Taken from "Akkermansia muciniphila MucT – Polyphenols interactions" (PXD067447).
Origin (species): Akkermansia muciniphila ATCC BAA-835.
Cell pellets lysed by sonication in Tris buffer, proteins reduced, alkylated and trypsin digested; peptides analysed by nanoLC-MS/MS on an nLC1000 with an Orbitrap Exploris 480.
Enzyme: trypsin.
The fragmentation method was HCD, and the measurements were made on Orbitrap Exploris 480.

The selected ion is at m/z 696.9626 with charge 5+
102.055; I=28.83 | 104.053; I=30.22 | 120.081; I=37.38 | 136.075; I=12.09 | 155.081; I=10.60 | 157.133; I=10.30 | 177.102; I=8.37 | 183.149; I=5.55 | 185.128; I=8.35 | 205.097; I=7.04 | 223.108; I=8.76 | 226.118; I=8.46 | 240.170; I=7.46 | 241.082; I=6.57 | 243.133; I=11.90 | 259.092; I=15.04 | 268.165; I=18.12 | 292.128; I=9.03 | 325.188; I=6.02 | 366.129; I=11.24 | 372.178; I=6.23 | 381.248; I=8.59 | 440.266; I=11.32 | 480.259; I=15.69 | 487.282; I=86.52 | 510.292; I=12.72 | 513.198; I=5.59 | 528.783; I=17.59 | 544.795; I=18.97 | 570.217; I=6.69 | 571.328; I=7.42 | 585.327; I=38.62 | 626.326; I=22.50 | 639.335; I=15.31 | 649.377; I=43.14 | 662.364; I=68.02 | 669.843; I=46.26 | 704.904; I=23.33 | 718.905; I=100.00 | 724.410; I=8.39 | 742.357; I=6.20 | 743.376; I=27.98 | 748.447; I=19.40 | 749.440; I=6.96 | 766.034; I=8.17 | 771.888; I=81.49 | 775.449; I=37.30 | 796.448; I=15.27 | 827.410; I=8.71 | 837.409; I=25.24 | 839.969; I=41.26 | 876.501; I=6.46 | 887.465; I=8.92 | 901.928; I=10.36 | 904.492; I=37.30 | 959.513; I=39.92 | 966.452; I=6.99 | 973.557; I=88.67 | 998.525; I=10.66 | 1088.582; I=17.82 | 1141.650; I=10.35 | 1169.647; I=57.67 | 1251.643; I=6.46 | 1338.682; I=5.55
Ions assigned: y6 649.377; y6++ 325.188; y7 +V 748.447; y8 +Q 876.501; y9 +P 973.557; y9++ 487.282; y10 +D 1088.582; y10++ 544.795; y11 +Y 1251.643; y11++ 626.326; y12 +S 1338.682; y12++ 669.843; y13++ +F 743.376; y14++ +G 771.888; y15++ +M 837.409; y16++ +E 901.928; y17++ +E 966.452; b6 796.448; b7 +Y 959.513; b7++ 480.259; b8++ +P 528.783; b9 +I 1169.647; b9++ 585.327; b11++ +PG 662.364; b12++ +L 718.905; b13++ +L 775.449; b14++ +E 839.969; b15++ +E 904.492; b17++ +MG 998.525; a9 1141.650; int(PG) 155.081; int(GF-CO) 177.102; int(GF) 205.097; int(PQ) 226.118; int(EE-H2O) 241.082; int(LE) 243.133; int(EE) 259.092; int(IPG) 268.165; int(GFS) 292.128; int(SYD) 366.129; int(LEE) 372.178; int(IPGL) 381.248; int(PGLLE) 510.292; int(FSYD) 513.198; int(PGLLEE) 639.335; imm. E 102.055; imm. M 104.053; imm. F 120.081; imm. Y 136.075
Top hit: FIREHLYPIPGLLEEMGFSYDPQVGAFKAR - firm
Chemical formula: C163H242N40O43S; Intensity explained: 90%; Cleavages seen: 18 of 29; Species: Akkermansia muciniphila; Observed mass: 3479.777 Da; Order not fixed by the main ion series: F1-L6, P10-G11, G25-R30